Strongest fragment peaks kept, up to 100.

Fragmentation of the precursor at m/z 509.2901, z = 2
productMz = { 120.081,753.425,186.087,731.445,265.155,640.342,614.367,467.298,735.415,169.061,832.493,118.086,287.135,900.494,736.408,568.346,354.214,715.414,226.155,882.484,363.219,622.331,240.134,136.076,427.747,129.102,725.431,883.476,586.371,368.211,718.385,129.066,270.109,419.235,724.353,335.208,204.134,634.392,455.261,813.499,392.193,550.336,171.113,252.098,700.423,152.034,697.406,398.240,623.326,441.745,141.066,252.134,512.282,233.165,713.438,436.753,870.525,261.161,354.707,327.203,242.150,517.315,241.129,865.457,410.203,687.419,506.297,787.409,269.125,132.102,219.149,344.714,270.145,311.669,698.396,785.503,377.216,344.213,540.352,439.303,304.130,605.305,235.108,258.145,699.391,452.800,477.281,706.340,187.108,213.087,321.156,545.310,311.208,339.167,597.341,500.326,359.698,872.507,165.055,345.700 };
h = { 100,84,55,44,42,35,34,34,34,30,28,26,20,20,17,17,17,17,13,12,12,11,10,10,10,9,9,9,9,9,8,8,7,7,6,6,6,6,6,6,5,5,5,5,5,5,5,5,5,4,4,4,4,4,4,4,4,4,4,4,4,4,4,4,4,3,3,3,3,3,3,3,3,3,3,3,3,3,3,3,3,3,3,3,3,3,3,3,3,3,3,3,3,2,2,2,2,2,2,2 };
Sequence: GQTPKQLFV
Conf.: 99%
Also possible: none in contention
Formula: C47H76N12O13; Monoisotopic mass: 1016.5655 Da; Error: +0.2 ppm; Protein match: Protein FAN (NSMAF, Q92636); Measured neutral mass: 1016.566 Da; Order not fixed by the main ion series: G1-Q2
Fragment ions: [(118.09, "y1+"), (120.08, "immonium F"), (169.06, "b2-NH3+"), (186.09, "b2+"), (226.16, "int(PK)"), (233.17, "int(LF-CO)"), (242.15, "int(QL)"), (261.16, "int(LF)"), (265.16, "y2+"), (269.13, "b3-H2O+"), (270.11, "b3-NH3+"), (287.14, "b3+"), (311.67, "b6-H2O++"), (327.20, "int(TPK)"), (354.21, "int(PKQ)"), (368.21, "b7-H2O++"), (377.22, "b7++"), (441.75, "b8-H2O++"), (455.26, "int(QTPK)"), (467.30, "int(PKQL)"), (506.30, "y4+"), (512.28, "b5+"), (517.32, "int(KQLF)"), (614.37, "int(PKQLF)"), (622.33, "b6-H2O+"), (634.39, "y5+"), (640.34, "b6+"), (725.43, "a7+"), (731.45, "y6+"), (735.42, "b7-H2O+"), (753.43, "b7+"), (832.49, "y7+"), (882.48, "b8-H2O+"), (900.49, "b8+")]

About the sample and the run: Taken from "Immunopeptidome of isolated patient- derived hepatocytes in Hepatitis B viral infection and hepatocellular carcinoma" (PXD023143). Organism: Homo sapiens. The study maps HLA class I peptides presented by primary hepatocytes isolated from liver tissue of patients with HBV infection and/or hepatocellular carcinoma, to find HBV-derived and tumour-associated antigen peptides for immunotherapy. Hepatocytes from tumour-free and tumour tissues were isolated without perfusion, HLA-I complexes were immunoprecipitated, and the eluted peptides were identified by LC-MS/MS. Sample details: extract: HLA-I bound peptides (immunoprecipitation). Sample preparation did not include digestion with a protease. Which instrument and fragmentation? Orbitrap Fusion Lumos and HCD.